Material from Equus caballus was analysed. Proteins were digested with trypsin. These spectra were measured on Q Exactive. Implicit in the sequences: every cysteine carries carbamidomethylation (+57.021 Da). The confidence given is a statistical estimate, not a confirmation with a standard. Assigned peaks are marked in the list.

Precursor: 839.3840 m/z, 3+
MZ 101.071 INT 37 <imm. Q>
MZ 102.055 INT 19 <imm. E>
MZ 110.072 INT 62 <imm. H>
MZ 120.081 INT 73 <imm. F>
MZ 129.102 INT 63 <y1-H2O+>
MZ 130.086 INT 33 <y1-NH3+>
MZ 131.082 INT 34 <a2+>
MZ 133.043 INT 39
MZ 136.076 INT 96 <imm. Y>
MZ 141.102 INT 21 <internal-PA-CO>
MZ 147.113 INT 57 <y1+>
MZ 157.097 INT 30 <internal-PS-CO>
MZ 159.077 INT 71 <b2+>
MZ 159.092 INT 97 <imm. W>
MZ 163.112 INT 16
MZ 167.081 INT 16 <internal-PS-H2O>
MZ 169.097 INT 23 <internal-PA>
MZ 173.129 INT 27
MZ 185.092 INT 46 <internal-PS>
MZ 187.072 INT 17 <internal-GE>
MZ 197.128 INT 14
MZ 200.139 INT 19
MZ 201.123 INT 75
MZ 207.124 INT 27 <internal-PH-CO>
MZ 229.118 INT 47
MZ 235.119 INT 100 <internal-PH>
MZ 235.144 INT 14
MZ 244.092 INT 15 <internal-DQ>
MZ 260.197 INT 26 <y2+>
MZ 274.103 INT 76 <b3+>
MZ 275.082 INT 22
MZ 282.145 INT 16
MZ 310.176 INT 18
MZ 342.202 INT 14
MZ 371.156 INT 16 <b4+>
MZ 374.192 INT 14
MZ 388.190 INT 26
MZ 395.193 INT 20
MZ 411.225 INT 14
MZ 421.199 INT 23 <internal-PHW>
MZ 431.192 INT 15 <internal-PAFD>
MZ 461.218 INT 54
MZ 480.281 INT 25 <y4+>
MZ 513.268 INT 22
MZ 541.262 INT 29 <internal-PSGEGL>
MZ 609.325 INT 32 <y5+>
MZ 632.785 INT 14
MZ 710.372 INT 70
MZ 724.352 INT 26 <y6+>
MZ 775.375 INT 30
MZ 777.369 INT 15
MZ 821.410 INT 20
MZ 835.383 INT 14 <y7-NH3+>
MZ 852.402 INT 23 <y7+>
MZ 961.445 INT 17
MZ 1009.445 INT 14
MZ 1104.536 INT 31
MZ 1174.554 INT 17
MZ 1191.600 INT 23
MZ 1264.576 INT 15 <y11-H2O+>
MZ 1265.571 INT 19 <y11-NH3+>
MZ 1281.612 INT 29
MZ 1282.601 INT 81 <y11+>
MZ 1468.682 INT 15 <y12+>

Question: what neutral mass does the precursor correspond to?
By the relation M = (m/z − 1.00728) × 3, M is 2515.130 Da.

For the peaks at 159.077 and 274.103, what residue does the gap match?
The peaks are 115.026 apart, matching aspartate (D) with residue mass 115.027.

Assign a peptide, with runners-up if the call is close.
TGDPSGEGLPHWPAFDQN[+0.9840]EGYLK - 98%

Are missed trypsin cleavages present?
No.

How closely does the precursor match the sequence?
The m/z should be 839.3837 in theory, so the error is +0.4 ppm.